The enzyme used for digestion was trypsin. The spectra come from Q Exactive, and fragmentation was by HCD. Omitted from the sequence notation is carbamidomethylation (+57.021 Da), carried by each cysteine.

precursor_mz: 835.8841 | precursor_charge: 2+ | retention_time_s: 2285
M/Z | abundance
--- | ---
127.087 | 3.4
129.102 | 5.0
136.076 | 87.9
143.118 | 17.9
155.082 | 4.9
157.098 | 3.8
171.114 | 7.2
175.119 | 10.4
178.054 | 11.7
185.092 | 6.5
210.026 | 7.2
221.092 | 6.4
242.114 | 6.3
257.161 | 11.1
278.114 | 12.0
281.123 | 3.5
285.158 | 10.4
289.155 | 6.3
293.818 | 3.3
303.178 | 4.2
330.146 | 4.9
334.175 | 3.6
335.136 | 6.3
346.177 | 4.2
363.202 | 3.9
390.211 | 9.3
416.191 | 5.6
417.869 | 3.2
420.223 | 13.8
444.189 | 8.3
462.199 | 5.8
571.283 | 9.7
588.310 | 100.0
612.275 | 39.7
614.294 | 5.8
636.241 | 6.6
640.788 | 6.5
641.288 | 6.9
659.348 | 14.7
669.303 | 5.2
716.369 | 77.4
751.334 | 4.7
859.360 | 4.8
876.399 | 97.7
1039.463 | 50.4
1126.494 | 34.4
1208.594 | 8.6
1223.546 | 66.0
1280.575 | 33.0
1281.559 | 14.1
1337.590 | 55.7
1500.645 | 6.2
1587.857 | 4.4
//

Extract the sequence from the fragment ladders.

For precursor m/z 835.8841 and charge 2+: neutral mass 1669.754 Da.

From the C-terminus, the y series, with water plus one proton (19.018) as its origin:
y1 175.119: +156.101 = R
y2 303.178: +128.059 = Q
y3 390.211: +87.033 = S
y5 588.310: +198.099 = a gap that may be P + T (this step gives no order)
y6 659.348: +71.038 = A
y7 716.369: +57.021 = G
y8 876.399: +160.030 = C(+57.02)
y9 1039.463: +163.064 = Y
y10 1126.494: +87.031 = S
y11 1223.546: +97.052 = P
y12 1280.575: +57.029 = G
y13 1337.590: +57.015 = G
y14 1500.645: +163.055 = Y
Delta mass, final y ion to intact peptide (MH+): 170.12 = a gap that may be A + V, or G + L/I (this step gives no order)

The b series goes from the N-terminus, and its starting value is a proton (1.007):
b2 171.114: +170.107 = a gap that may be A + V, or G + L/I (this step gives no order)
b3 334.175: +163.061 = Y
b 1281.559: +947.384 = a stretch of undetermined residues
MH+ - H2O - last b ion: 371.19 = a stretch of undetermined residues

Combined: <170.107>YGGPSYCGA<198.099>SQR. These steps give only the mass of each gap.

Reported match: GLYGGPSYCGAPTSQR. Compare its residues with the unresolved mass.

170.107 Da is GL, whose residues add up to 170.106.
198.099 Da is PT, whose residues add up to 198.100.
Peptide mass: 1669.752 Da (calculated).

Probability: 0.99
Annotated peaks:
588.310 → y5
876.399 → y8
136.076 → imm(Y)
716.369 → y7
1223.546 → y11
1337.590 → y13
1039.463 → y9
612.275 → y11^2+
1126.494 → y10
1280.575 → y12
143.118 → a2
659.348 → y6
1281.559 → b13
278.114 → int(YGG)
175.119 → y1
571.283 → y5-NH3
390.211 → y3
171.114 → b2
641.288 → y12^2+ isotope
636.241 → int(PSYCGA)
185.092 → int(PS)
640.788 → y12^2+
221.092 → int(YG)
242.114 → int(GPS)
1500.645 → y14
614.294 → b7-H2O
669.303 → y13^2+
155.082 → int(GP)
303.178 → y2
157.098 → int(PS-CO)
334.175 → b3
127.087 → int(GP-CO)